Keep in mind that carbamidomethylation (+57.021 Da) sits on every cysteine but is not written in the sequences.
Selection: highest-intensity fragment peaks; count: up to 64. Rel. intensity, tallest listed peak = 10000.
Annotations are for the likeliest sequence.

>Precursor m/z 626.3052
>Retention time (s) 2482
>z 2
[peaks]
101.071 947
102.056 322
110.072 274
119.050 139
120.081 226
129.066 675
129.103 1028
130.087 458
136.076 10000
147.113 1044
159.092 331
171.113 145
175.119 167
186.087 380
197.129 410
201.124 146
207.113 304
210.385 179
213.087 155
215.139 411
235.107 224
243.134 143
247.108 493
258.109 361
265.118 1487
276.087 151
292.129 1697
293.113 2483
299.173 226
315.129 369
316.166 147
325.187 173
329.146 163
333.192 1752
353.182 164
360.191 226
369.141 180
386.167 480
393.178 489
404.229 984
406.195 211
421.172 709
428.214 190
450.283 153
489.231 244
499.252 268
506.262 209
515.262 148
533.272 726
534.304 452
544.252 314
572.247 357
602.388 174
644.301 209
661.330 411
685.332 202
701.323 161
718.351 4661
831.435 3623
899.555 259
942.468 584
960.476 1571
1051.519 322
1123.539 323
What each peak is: y1 at 147.113, y2 at 333.192, y3 at 404.229, y4 at 533.272, y5 at 661.330, y6 at 718.351, y7 at 831.435, y8 at 960.476, y9 at 1123.539, b2 at 129.066, b3 at 292.129, b4 at 421.172, y1-18 at 129.103, y1-17 at 130.087, y2-17 at 316.166, y4-18 at 515.262, y5-17 at 644.301, y8-18 at 942.468, b7-18 at 701.323, a2 at 101.071, a4 at 393.178, internal LG at 171.113, internal GQ at 186.087, internal AY-28 at 207.113, internal EL-28 at 215.139, internal AY at 235.107, internal EL at 243.134, internal QE at 258.109, internal YE-28 at 265.118, internal YE at 293.113, internal LGQ at 299.173, internal GQE at 315.129, internal QEA at 329.146, internal GQEA at 386.167, internal YEL at 406.195, internal ELGQ at 428.214, immonium E at 102.056, immonium Y at 136.076, immonium W at 159.092
Interpretation: GAYELGQEAWK, probability 99%
Mass error: +2.2 ppm | Matched intensity: 87% | Bond coverage: 9 of 10 | Source protein: Uncharacterized protein LOC116291000 (LOC116291000, A0A6P8HMV8)

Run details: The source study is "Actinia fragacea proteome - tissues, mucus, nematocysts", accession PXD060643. Origin (species): Actinia fragacea. Sample conditions: extract: SDT buffer protein extract, trypsin digest. Proteins were proteolysed with trypsin. Spectra were acquired by HCD fragmentation; the instrument was Q Exactive HF.